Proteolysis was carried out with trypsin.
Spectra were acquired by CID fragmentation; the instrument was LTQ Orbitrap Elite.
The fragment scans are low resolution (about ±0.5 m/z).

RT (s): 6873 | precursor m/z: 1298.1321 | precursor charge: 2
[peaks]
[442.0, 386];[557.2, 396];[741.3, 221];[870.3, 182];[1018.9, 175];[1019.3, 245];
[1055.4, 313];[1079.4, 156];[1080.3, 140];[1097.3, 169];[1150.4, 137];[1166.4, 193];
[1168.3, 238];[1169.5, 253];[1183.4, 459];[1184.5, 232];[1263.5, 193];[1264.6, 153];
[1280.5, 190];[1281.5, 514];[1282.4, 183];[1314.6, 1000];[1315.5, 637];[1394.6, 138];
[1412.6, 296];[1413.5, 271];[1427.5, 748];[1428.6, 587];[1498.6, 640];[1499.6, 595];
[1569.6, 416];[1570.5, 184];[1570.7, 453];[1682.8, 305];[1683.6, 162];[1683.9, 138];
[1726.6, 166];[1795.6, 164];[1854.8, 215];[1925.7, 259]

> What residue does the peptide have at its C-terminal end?
Arginine, written R.

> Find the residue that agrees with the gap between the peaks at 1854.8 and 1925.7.
It works out to 70.9, which fits alanine (A) (residue mass 71.0).

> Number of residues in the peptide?
Number of residues: 25.

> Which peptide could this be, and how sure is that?
DDIAGSPQELAALMQNAEALDIPGR (0.99)

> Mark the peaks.
y4 (442.0), y5 (557.2), y7 (741.3), y8 (870.3), y10 (1055.4), y11 (1183.4), y12 (1314.6), y13 (1427.5), y14 (1498.6), y15 (1569.6), y16 (1682.8), y19++ (1019.3), b11 (1097.3), b12 (1168.3), b13 (1281.5), b14 (1412.6), b18 (1854.8), b19 (1925.7), y11-NH3 (1166.4), b11-H2O (1079.4), b12-H2O (1150.4), b13-H2O (1263.5), b14-H2O (1394.6), y11 13C (1184.5), b13-H2O 13C (1264.6), b13 13C (1282.4), y12 13C (1315.5), b14 13C (1413.5), y13 13C (1428.6), y14 13C (1499.6), y15 13C (1570.5), y16 13C (1683.6)